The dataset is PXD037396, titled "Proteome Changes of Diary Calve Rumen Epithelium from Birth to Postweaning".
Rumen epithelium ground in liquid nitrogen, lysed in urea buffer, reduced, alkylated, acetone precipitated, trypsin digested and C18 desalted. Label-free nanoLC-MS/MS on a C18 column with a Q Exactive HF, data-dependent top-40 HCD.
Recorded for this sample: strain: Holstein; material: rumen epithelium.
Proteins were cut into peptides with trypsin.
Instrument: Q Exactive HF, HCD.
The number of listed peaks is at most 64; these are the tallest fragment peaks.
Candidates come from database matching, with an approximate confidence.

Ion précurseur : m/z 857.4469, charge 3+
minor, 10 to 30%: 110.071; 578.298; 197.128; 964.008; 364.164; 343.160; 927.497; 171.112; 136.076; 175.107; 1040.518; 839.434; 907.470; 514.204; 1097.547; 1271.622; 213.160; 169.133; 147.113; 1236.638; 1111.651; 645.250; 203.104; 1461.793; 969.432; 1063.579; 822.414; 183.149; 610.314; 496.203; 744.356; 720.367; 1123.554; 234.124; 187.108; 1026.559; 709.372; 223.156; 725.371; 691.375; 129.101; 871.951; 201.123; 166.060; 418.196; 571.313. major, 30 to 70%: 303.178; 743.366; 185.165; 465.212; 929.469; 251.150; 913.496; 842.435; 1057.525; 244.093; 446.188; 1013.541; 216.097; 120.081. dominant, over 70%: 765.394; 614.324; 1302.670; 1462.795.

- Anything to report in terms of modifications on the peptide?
  The answer is yes: carbamidomethylation on C22.

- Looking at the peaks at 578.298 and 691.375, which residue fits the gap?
  Taking the difference yields 113.077, in agreement with leucine or isoleucine (L/I), residue mass 113.084.

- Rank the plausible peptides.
  TTNEVVLAVGFHPTDANIIITC(cam)GK (near certain)

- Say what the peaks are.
  147.113 [y1], 364.164 [y3], 465.212 [y4], 578.298 [y5], 691.375 [y6], 1302.670 [y12], 720.367 [y13²⁺], 822.414 [y15²⁺], 871.951 [y16²⁺], 907.470 [y17²⁺], 964.008 [y18²⁺], 1013.541 [y19²⁺], 203.104 [b2], 446.188 [b4], 129.101 [y1-H2O], 187.108 [y2-NH3], 725.371 [b14-NH3²⁺], 175.107 [a2], 343.160 [int NEV], 110.071 [imm(H)], 120.081 [imm(F)]

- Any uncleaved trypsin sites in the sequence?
  No missed cleavages.

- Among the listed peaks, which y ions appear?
  y1, y3, y4, y5, y6, y12, y13, y15, y16, y17, y18 and y19.

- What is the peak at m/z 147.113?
  m/z 147.113 = y1; the last residue (K), charge 1+.

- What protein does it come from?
  Echinoderm microtubule-associated protein-like 4 (EML4, A0AAA9S0H3), residues 435 to 458.